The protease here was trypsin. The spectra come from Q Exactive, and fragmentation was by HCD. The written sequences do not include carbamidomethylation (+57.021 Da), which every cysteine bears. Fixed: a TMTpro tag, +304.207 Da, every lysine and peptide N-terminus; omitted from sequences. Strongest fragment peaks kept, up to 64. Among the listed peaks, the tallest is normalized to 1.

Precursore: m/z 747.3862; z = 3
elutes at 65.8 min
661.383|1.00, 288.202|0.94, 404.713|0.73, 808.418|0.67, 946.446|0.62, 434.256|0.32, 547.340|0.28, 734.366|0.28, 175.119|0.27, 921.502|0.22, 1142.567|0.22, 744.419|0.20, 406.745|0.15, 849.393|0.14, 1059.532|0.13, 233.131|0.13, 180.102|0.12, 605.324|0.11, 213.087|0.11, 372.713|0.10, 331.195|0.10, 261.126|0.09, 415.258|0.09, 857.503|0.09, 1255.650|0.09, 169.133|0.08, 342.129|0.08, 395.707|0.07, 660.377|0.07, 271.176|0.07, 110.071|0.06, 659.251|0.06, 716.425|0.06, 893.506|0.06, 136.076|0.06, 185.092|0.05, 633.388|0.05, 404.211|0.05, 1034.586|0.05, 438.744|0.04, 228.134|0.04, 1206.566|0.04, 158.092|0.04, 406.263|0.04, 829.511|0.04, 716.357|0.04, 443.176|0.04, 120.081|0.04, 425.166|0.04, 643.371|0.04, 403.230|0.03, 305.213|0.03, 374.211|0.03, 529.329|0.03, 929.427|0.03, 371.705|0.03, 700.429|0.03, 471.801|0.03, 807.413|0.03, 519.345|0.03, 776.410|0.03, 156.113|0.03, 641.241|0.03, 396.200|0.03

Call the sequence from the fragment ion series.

Since the precursor at m/z 747.3862 has charge 3+, its neutral mass is 2239.137 Da.

y ladder (C-terminus first), start = water + proton (19.018):
y1 175.119: +156.101 = R
y2 288.202: +113.083 = L/I
y3 403.230: +115.028 = D
y5 605.324: +202.094 = a gap, perhaps A + M, or T + T
y6 734.366: +129.042 = E
y7 849.393: +115.027 = D
y8 946.446: +97.053 = P
y9 1059.532: +113.086 = L/I
y10 1206.566: +147.034 = M(+15.99)
Spacing between the final y ion and MH+: 1033.58 = a stretch of undetermined residues

b series, N-terminal end first, starting from the mass of a proton (1.007):
b1 434.256: +433.249 = E with the terminal +304.21
b2 547.340: +113.084 = L/I
b3 661.383: +114.043 = N
b4 808.418: +147.035 = M(+15.99)
b5 921.502: +113.084 = L/I
b6 1034.586: +113.084 = L/I

These singly charged ions give only part of the sequence: ELNM[+15.9949]LLM[+15.9949]LPDE[gap 202.094]DLR. I and L are not distinguished.

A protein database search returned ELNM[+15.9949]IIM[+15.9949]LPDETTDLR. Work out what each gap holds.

TT accounts for the 202.094 gap (calc. 202.095).
The whole peptide comes to 2239.140 Da, against 2239.137 measured.

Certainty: near certain, 99%
Assignments:
175.119 → y1
288.202 → y2
403.230 → y3
605.324 → y5
734.366 → y6
849.393 → y7
946.446 → y8
1059.532 → y9
1206.566 → y10
434.256 → b1
547.340 → b2
661.383 → b3
808.418 → b4
921.502 → b5
1034.586 → b6
158.092 → y1-NH3
271.176 → y2-NH3
716.357 → y6-H2O
929.427 → y8-NH3
1142.567 → y10-CH4SO
1255.650 → y11-CH4SO
529.329 → b2-H2O
643.371 → b3-H2O
744.419 → b4-CH4SO
857.503 → b5-CH4SO
406.263 → a1
519.345 → a2
633.388 → a3
893.506 → a5
185.092 → int(PD-CO)
213.087 → int(PD)
228.134 → int(LN)
233.131 → int(M[+15.9949]I-CO)
261.126 → int(M[+15.9949]I)
342.129 → int(PDE)
374.211 → int(M[+15.9949]II)
443.176 → int(PDET)
659.251 → int(PDETTD)
305.213 → whole tag